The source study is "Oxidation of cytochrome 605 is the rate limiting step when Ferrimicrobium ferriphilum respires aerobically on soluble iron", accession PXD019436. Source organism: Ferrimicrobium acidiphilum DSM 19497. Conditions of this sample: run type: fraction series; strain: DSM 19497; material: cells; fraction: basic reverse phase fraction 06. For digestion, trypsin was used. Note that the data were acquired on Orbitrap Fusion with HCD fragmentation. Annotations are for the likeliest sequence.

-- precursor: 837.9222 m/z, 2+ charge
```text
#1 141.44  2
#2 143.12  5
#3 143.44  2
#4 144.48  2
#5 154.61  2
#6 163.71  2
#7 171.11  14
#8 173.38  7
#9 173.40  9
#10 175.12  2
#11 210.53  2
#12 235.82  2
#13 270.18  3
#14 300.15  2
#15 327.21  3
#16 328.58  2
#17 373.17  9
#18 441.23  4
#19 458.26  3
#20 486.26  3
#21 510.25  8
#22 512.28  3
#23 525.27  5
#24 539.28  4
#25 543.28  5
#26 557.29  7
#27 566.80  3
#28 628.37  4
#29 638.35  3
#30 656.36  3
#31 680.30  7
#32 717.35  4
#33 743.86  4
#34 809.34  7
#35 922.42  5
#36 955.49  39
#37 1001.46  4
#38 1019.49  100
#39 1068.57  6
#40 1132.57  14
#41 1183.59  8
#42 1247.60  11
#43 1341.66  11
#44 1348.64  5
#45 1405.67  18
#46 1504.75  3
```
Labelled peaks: y(1) +R (175.12), y(5) (680.30), y(6) +E (809.34), y(7) +L (922.42), y(8) +P (1019.49), y(8)^2+ (510.25), y(9) +L (1132.57), y(9)^2+ (566.80), y(10) +D (1247.60), y(11) +T (1348.64), y(12) +G (1405.67), y(13) +V (1504.75), b(2) +AV (171.11), b(3) +V (270.18), b(4) +G (327.21), b(6) +TD (543.28), b(7) +L (656.36), y(8)-CH4SO (955.49), y(8)-H2O (1001.46), y(9)-CH4SO (1068.57), y(12)-CH4SO (1341.66), y(13)-H2O^2+ (743.86), b(6)-H2O (525.27), b(7)-H2O (638.35), a(2) (143.12), a(7) (628.37), VGTD internal (373.17), PLET internal (441.23)
Peptide call: AVVGTDLPLETEM(ox)QR (confidence 0.99)
Calculated monoisotopic mass: 1673.8294 Da; Precursor error: +0.2 ppm; From protein: Uncharacterized protein (FEAC_22180, A0A0D8FSU3)